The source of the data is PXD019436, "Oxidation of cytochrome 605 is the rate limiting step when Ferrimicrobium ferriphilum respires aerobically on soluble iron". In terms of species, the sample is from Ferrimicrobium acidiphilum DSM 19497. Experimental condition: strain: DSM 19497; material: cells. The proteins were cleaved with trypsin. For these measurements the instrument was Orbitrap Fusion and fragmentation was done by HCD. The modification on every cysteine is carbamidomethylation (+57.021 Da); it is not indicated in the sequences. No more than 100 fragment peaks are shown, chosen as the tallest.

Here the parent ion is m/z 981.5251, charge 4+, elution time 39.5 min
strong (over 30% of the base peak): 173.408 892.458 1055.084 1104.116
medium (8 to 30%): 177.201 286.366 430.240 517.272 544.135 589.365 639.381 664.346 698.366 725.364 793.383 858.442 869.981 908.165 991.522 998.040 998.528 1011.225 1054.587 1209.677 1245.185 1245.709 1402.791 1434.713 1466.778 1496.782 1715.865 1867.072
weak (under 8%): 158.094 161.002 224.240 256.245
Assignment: LKGRPVASPSLAVSSTGEWALVPLAGGNSQVVEFSPTGR with an M+1 precursor
ID confidence: unlikely, 30%
Other contenders: something unlisted - likely, 70%
Precursor neutral mass: 3922.071 Da (M+1 peak)
Assigned peaks: y(4)+ at 430.240; y(5)+ at 517.272; y(6)+ at 664.346; y(7)+ at 793.383; y(8)+ at 892.458; y(9)+ at 991.522; y(14)+ at 1434.713; y(17)+ at 1715.865; y(17)++ at 858.442; b(12)++ at 589.365; b(20)++ at 998.040; b(21)++ at 1054.587; b(22)++ at 1104.116; y(1)-NH3+ at 158.094; b(21)++ isotope at 1055.084